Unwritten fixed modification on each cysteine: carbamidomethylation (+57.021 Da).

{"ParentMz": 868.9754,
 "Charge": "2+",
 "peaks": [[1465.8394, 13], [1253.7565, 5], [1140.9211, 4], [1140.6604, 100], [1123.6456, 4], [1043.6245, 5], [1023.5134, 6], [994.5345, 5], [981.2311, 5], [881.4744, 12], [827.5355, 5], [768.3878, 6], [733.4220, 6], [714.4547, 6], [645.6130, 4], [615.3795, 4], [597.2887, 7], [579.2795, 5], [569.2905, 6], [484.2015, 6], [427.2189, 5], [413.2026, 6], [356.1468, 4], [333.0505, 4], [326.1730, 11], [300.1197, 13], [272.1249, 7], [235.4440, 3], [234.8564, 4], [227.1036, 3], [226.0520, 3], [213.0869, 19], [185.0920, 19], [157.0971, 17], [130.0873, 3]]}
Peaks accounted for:
y5+: 615.38
y6+ +V: 714.45
y7+ +I: 827.54
y9+ +SE: 1043.62
y10+ +P: 1140.66
y11+ +L: 1253.76
y13+ +PD: 1465.84
y13++: 733.42
b2+ +SP: 185.09
b3+ +S: 272.12
b5+ +PD: 484.20
b6+ +L: 597.29
b10+: 1023.51
y1-NH3+: 130.09
y10-NH3+: 1123.65
b6-H2O+: 579.28
a2+: 157.10
a6+: 569.29
int(PD): 213.09
int(SPD): 300.12
int(PDL): 326.17
int(SPDL): 413.20
int(LPSE): 427.22
Top hit: SPSPDLPSEIVQNIIK
Conf.: high
Elemental formula: C77H129N19O26 | Calculated monoisotopic mass: 1735.9356 Da | Share of listed intensity explained: 83% | Bonds covered: 8 of 15 | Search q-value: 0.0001 | Observed mass: 1735.936 Da | Stretches of unproven order: S1-P2, P4-D5, S8-E9, Q12-K16

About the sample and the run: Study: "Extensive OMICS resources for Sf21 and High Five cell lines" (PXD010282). Organisms in this study: Spodoptera frugiperda and Trichoplusia ni. Sample conditions: strain: High Five; material: cells; extract: tryptic peptides, high pH reversed-phase prefractionated; method: MaxQuant Andromeda peak list, HCD FTMS. Enzyme: trypsin. The peak lists were processed by MaxQuant, which moves fragments of known charge to their 1+ m/z.